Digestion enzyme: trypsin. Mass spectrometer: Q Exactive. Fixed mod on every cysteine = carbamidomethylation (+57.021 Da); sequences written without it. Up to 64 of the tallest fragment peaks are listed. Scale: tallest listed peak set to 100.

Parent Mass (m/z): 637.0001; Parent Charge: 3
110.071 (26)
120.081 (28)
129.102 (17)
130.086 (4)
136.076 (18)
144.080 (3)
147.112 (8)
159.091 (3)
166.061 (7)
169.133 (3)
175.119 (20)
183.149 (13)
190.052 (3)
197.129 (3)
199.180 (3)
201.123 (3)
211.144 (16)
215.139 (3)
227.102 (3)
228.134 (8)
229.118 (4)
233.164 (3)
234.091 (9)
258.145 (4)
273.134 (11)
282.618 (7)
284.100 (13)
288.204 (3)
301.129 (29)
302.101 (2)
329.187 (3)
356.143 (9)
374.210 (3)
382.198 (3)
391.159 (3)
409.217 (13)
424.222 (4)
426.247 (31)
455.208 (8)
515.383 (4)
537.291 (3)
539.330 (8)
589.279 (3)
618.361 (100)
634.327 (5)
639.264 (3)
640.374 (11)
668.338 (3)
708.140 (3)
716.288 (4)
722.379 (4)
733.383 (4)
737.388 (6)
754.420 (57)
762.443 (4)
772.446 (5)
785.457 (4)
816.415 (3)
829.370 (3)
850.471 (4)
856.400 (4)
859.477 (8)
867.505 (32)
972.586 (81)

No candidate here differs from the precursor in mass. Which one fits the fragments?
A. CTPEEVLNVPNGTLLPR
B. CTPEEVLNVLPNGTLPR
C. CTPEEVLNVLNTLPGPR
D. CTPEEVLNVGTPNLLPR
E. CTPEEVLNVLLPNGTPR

The answer is C, CTPEEVLNVLNTLPGPR. Matched b and y ions: 4 for A, 6 for B, 9 for C, 4 for D and 5 for E.

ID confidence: 0.99
Peak annotations:
- 175.119: y1
- 234.091: a2
- 329.187: y3
- 356.143: internal PEE
- 409.217: y4-NH3
- 426.247: y4
- 539.330: y5
- 640.374: y6
- 716.288: b6
- 737.388: y7-NH3
- 754.420: y7
- 829.370: b7
- 850.471: y8-NH3
- 867.505: y8